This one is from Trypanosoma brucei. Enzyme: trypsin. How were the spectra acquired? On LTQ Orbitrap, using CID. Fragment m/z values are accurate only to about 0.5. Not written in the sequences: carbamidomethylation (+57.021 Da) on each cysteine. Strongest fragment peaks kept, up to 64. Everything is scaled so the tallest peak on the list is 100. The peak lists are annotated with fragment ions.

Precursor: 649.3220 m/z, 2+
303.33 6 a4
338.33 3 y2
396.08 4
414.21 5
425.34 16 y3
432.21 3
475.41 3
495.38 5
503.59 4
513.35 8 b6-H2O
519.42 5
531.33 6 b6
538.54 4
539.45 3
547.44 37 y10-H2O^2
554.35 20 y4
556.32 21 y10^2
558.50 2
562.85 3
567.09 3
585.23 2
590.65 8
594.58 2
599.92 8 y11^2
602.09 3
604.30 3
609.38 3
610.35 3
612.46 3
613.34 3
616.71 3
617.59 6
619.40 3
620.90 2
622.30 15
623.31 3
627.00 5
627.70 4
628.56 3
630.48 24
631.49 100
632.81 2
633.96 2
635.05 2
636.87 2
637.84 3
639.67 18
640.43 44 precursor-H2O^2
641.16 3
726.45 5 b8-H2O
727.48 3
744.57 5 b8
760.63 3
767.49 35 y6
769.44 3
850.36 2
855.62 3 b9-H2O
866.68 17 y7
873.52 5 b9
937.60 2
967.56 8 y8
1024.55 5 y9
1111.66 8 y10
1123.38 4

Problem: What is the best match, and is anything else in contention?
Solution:
* VSSGTVNVESYR (99%)